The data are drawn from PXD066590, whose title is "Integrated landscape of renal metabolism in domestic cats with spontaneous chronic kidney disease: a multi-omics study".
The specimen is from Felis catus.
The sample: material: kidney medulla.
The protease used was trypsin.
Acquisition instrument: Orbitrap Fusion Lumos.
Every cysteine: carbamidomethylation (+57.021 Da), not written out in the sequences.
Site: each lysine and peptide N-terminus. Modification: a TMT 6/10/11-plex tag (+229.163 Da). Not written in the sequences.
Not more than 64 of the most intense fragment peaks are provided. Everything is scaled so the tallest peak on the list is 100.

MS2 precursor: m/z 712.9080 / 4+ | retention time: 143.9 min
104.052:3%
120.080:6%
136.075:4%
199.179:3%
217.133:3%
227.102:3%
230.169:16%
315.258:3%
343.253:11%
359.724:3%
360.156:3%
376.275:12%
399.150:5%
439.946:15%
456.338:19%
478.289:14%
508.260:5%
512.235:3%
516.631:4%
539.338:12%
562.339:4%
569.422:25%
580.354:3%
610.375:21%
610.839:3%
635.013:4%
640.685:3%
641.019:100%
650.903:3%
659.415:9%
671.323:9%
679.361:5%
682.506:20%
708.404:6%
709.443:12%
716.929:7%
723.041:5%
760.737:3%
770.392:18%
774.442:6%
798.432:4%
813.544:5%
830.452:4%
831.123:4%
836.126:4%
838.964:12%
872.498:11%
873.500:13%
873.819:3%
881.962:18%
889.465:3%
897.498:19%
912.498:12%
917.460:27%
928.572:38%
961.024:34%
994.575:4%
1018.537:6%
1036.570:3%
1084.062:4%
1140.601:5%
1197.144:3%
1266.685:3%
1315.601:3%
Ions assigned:
376.275,y1
562.339,y3
359.724,y4++
659.415,y7++
439.946,y7+++
716.929,y8++
478.289,y8+++
774.442,y9++
516.631,y9+++
838.964,y10++
912.498,y11++
961.024,y12++
641.019,y12+++
1018.537,y13++
679.361,y13+++
1084.062,y14++
723.041,y14+++
1140.601,y15++
760.737,y15+++
1197.144,y16++
798.432,y16+++
836.126,y17+++
343.253,b1
456.338,b2
569.422,b3
682.506,b4
813.544,b5
928.572,b6
830.452,y5-NH3
650.903,y7-NH3++
315.258,a1
708.404,p-H2O++++
360.156,int LMD
104.052,immonium M
120.080,immonium F
230.169,cleaved tag
Candidate: LIILMDPFEDDLKERGEK
Assignment confidence: 99%
Also possible: none found
Theoretical neutral mass: 2847.6025 Da
Precursor mass error: +0.2 ppm
Bonds covered: 14 of 17
From protein: Long-chain-fatty-acid--CoA ligase (ACSL5, A0ABI7W132)
Position in protein: 261-278
Species: Felis catus
Measured neutral mass: 2847.603 Da
Order not fixed by the main ion series: L12-E14, G16-E17